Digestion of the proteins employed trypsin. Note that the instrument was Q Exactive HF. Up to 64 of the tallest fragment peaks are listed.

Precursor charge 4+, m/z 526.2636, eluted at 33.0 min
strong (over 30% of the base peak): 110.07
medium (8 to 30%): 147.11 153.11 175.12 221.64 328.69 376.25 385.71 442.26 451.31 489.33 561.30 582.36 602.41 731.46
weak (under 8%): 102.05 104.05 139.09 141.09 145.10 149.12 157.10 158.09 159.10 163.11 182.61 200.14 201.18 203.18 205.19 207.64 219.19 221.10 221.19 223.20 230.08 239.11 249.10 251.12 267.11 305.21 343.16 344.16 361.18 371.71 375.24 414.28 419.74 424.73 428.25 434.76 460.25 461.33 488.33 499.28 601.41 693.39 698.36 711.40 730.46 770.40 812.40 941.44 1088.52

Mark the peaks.
175.12 (y1) | 361.18 (y3) | 460.25 (y4) | 561.30 (y5) | 698.36 (y6) | 812.40 (y7) | 941.44 (y8) | 1088.52 (y9) | 442.26 (b1) | 221.64 (b1^2) | 328.69 (b3^2) | 770.40 (b4) | 385.71 (b4^2) | 158.09 (y1-NH3) | 344.16 (y3-NH3) | 414.28 (a1) | 221.10 (int. HT-H2O) | 230.08 (int. DN) | 239.11 (int. HT) | 343.16 (int. DNI) | 102.05 (imm. E) | 104.05 (imm. M) | 110.07 (imm. H)

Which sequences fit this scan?
(+304.21)-HVDNIMFENHTVADR, probability 0.99

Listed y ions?
y1, y3, y4, y5, y6, y7, y8 and y9.

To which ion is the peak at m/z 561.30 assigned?
m/z 561.30, ion y5, the last 5 residues (TVADR), charge 1+.

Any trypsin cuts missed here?
Zero missed sites.